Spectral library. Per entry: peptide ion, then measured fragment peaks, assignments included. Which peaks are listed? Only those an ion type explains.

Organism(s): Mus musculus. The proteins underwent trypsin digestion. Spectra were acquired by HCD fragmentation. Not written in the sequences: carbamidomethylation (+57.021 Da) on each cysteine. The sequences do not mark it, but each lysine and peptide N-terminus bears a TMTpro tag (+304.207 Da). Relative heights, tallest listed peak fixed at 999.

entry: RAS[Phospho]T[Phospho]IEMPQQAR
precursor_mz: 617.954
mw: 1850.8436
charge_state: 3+
masses: [599.324, 859.406, 730.365, 301.190, 972.490, 175.119, 231.161, 1055.526, 582.298, 300.166, 841.396, 512.760, 354.176, 391.697, 448.238, 561.748, 585.294, 502.272, 515.325, 266.679, 158.092, 425.213]
heights: [999, 837, 768, 663, 416, 350, 288, 274, 222, 187, 160, 153, 148, 146, 136, 115, 111, 107, 107, 102, 92, 88]
label: ["y5", "y7", "y6", "b3-H3PO4++", "y8", "y1", "b1++", "y9-H3PO4", "y5-NH3", "y5++", "y7-H2O", "b6-H3PO4++", "PQQ internal", "b4-H3PO4++", "b5-H3PO4++", "b6++", "p-H3PO4+++", "y4", "b2-NH3", "b2++", "y1-NH3", "PQQA internal"]
Reliability: 99%

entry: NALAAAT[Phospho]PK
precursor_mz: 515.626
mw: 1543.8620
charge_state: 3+
masses: [490.293, 674.414, 451.319, 548.371, 274.690, 603.377, 419.256, 351.726, 745.448, 631.407, 305.213]
heights: [999, 996, 801, 801, 790, 615, 303, 277, 246, 239, 172]
label: ["b2", "b4", "y1", "y2", "y2++", "b3", "b1", "y4-H3PO4++", "b5", "y3-H3PO4", "cleaved tag"]
Reliability: 99%

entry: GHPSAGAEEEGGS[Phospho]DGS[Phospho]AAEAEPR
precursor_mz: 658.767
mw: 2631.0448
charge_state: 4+
masses: [272.171, 499.294, 672.330, 506.261, 601.293, 570.783, 441.740, 406.222, 472.250, 471.299, 635.303, 342.193, 743.365, 255.145, 663.814, 368.706, 377.711, 869.407, 333.187, 362.235, 175.118, 812.387, 201.086, 250.150, 401.213, 561.776, 626.300, 583.284, 272.124, 435.210, 513.230, 397.216]
heights: [999, 987, 640, 532, 504, 499, 462, 436, 423, 292, 283, 271, 206, 184, 182, 168, 153, 153, 147, 140, 121, 116, 111, 109, 91, 88, 85, 64, 63, 58, 57, 55]
label: ["y2", "b2", "y6", "b8++", "y5", "b9++", "b7++", "b6++", "y4", "a2", "b10++", "b4++", "y7", "y2-NH3", "b11++", "b5-H2O++", "b5++", "y9-H3PO4", "b4-H2O++", "b1", "y1", "y8-H3PO4", "AE internal", "b2++", "y3", "b9-H2O++", "b10-H2O++", "y5-H2O", "AAE internal", "y9-H3PO4++", "PSAGAE internal", "b6-H2O++"]
Reliability: 99%

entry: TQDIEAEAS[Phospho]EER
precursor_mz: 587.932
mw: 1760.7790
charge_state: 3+
masses: [649.346, 773.340, 573.261, 902.382, 702.303, 534.319, 406.261, 304.161, 762.430, 175.118, 502.224, 891.472, 201.086, 632.320, 173.092, 183.076, 433.203, 305.214, 287.134, 1015.466, 734.434, 600.201, 516.309, 962.509, 871.317, 506.325, 243.133, 631.336, 158.092, 863.478, 415.194, 244.092]
heights: [999, 342, 286, 271, 158, 139, 135, 125, 119, 87, 84, 71, 39, 34, 32, 29, 27, 26, 22, 21, 17, 17, 17, 16, 16, 15, 15, 14, 14, 13, 13, 12]
label: ["b3", "y7-H3PO4", "y5-H3PO4", "y8-H3PO4", "y6-H3PO4", "b2", "b1", "y2", "b4", "y1", "y4-H3PO4", "b5", "EA internal", "b3-NH3", "EA-CO internal", "EA-H2O internal", "y3", "cleaved tag", "y2-NH3", "y9-H3PO4", "a4", "y4", "b2-H2O", "b6", "y7", "a2", "IE internal", "b3-H2O", "y1-NH3", "a5", "y3-H2O", "QD internal"]
Reliability: 99%

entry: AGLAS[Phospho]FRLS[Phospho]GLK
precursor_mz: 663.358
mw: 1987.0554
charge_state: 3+
masses: [451.319, 495.295, 120.080, 630.699, 305.214, 686.413, 553.852, 564.402, 621.422, 376.251, 803.529, 546.355, 518.360, 433.271]
heights: [999, 409, 320, 253, 231, 208, 188, 184, 171, 149, 129, 121, 105, 102]
label: ["y1", "b7-H3PO4++", "imm F", "p-H3PO4+++", "cleaved tag", "b5-H3PO4", "y7-H3PO4++", "y2", "y3", "b1", "y5-H3PO4", "b3", "a3", "b2"]
Reliability: 99%

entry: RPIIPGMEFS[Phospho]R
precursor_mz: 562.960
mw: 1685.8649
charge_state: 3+
masses: [530.301, 805.363, 1128.583, 599.849, 654.423, 391.208, 708.311, 535.327, 403.185, 231.161, 918.446, 392.771, 120.080, 469.808, 183.149, 336.229, 415.163, 211.143, 767.507, 155.081, 175.118, 520.250, 651.289]
heights: [999, 295, 222, 99, 85, 75, 65, 52, 48, 38, 38, 35, 31, 30, 29, 25, 23, 22, 21, 20, 18, 16, 15]
label: ["p-H3PO4+++", "y7-H3PO4", "y10-H3PO4", "b8++", "b3-NH3", "y3-H3PO4", "y6-H3PO4", "b7++", "y7-H3PO4++", "b1++", "y8-H3PO4", "b4++", "imm F", "b6++", "PI-CO internal", "b3++", "PGME internal", "PI internal", "b4-NH3", "PG internal", "y1", "y4-H3PO4", "y5-H3PO4"]
Reliability: 99%